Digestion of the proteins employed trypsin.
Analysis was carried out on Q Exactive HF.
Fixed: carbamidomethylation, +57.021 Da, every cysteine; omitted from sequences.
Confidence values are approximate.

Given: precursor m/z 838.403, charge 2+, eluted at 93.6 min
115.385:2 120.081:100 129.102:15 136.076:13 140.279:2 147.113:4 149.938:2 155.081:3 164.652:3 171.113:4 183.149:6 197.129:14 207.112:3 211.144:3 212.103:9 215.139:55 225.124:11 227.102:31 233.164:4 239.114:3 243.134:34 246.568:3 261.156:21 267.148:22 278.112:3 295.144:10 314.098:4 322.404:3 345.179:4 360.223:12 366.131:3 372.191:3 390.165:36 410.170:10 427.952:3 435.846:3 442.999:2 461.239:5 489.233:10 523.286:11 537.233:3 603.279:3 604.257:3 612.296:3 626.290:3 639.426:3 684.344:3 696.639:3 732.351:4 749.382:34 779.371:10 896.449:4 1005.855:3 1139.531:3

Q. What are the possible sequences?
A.
1. ELFFDQFPEYVNK	high, 99%

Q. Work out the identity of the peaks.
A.
| m/z | ion |
|---|---|
| 120.081 | Imm-F |
| 129.102 | y1-18 |
| 136.076 | Imm-Y |
| 147.113 | y1 |
| 215.139 | a2 |
| 225.124 | b2-18 |
| 227.102 | int(PE) |
| 243.134 | b2 |
| 261.156 | y2 |
| 267.148 | int(FF-28) |
| 295.144 | int(FF) |
| 360.223 | y3 |
| 372.191 | b3-18 |
| 390.165 | int(PEY) |
| 410.170 | int(FFD) |
| 489.233 | int(PEYV) |
| 523.286 | y4 |
| 537.233 | int(FPEY) |
| 603.279 | int(PEYVN) |
| 732.351 | y6-17 |
| 749.382 | y6 |
| 896.449 | y7 |
| 1139.531 | y9 |